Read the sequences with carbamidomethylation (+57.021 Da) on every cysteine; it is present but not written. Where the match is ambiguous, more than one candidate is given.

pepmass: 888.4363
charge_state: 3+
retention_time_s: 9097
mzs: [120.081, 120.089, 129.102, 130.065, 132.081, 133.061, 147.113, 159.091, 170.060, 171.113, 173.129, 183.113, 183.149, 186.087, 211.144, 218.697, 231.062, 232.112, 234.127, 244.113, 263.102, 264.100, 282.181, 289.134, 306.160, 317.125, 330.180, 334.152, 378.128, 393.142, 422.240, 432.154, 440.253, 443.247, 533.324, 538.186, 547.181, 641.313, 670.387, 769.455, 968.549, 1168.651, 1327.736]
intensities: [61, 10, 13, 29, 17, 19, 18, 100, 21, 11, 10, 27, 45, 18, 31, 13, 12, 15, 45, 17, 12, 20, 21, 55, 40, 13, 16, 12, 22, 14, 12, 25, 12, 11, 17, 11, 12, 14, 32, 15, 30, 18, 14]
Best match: WFDDFDETPLASASIAQVHTATLK
Confidence: very likely, 90%
Other candidates: -
PTMs: none
Molecular formula: C121H179N29O39
Share of listed intensity explained: 42%
Bond coverage: 7 of 23
From protein: Probable protein kinase UbiB (ubiB, B4EWD1)
Residues: 120-143
Organism: Proteus mirabilis
Fragment annotation: 159.091 -> imm(W), 120.081 -> imm(F), 306.160 -> a2, 670.387 -> y6, 968.549 -> y9, 378.128 -> internal-FDD, 282.181 -> internal-PLA, 1168.651 -> y11, 147.113 -> y1, 533.324 -> y5, 769.455 -> y7, 129.102 -> y1-H2O, 440.253 -> y8-H2O²⁺, 334.152 -> b2

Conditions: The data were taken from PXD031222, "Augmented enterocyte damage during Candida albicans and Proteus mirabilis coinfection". The study's record names Candida albicans and Proteus mirabilis HI4320. Conditions of this sample: strain: HI4320; medium: KBM cell culture medium; treatment: none (unconditioned medium); time: 5 h. Enzymatic digestion was performed using trypsin. Analysis was carried out on Q Exactive HF.